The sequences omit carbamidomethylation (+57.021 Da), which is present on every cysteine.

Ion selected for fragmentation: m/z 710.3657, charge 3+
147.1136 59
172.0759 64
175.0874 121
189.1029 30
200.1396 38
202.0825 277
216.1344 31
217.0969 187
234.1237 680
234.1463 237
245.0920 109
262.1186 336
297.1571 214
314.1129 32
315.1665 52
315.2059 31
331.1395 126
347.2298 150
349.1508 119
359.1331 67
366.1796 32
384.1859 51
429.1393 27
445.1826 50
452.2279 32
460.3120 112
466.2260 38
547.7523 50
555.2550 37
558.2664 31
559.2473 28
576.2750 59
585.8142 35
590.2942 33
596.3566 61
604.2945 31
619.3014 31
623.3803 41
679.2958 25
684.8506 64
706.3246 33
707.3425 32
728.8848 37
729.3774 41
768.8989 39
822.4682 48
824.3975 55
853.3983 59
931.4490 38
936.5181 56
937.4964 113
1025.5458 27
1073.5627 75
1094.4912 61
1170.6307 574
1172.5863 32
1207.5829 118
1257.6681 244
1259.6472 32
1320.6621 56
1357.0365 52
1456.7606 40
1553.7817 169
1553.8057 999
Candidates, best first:
#1 NFSNLPAQSPHNQAYLLSK (99%)
Modifications: none | Chemical formula: C95H145N27O29 | Monoisotopic mass: 2128.0702 Da | Intensity explained: 73% | Cleavages seen: 14 of 18 | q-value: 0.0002 | Species: Verticillium dahliae | Order taken from the database: N1-F2, N4-L5, A7-Q8, Q13-A14
Annotated peaks:
147.1136 59 y1
172.0759 64 ?
175.0874 121 ?
189.1029 30 ?
200.1396 38 ?
202.0825 277 internal SN
216.1344 31 y2-H2O
217.0969 187 ?
234.1237 680 a2
234.1463 237 y2
245.0920 109 b2-NH3
262.1186 336 b2
297.1571 214 internal PAQ
314.1129 32 ?
315.1665 52 internal SNL
315.2059 31 ?
331.1395 126 b3-H2O
347.2298 150 y3
349.1508 119 b3
359.1331 67 ?
366.1796 32 ?
384.1859 51 internal PAQS
429.1393 27 ?
445.1826 50 b4-H2O
452.2279 32 ?
460.3120 112 y4
466.2260 38 ?
547.7523 50 ?
555.2550 37 ?
558.2664 31 b5-H2O
559.2473 28 b5-NH3
576.2750 59 b5
585.8142 35 y10 2+
590.2942 33 ?
596.3566 61 ?
604.2945 31 ?
619.3014 31 ?
623.3803 41 y5
679.2958 25 ?
684.8506 64 y12-NH3 2+
706.3246 33 ?
707.3425 32 ?
728.8848 37 y13 2+
729.3774 41 ?
768.8989 39 y14-NH3 2+
822.4682 48 y7
824.3975 55 ?
853.3983 59 ?
931.4490 38 ?
936.5181 56 y8
937.4964 113 ?
1025.5458 27 ?
1073.5627 75 y9
1094.4912 61 ?
1170.6307 574 y10
1172.5863 32 ?
1207.5829 118 ?
1257.6681 244 y11
1259.6472 32 ?
1320.6621 56 ?
1357.0365 52 ?
1456.7606 40 y13
1553.7817 169 ?
1553.8057 999 y14

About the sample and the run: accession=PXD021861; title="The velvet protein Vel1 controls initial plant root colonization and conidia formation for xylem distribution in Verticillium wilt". Biological source: Verticillium dahliae JR2. Sample details: strain: JR2; material: mycelium; medium: potato dextrose medium; time: 72 h growth; extract: GFP-Trap affinity pull-down. Digestion enzyme: trypsin. Instrument used: Q Exactive HF. Processing: isotope clusters collapsed and converted to charge 1; other peaks left as measured.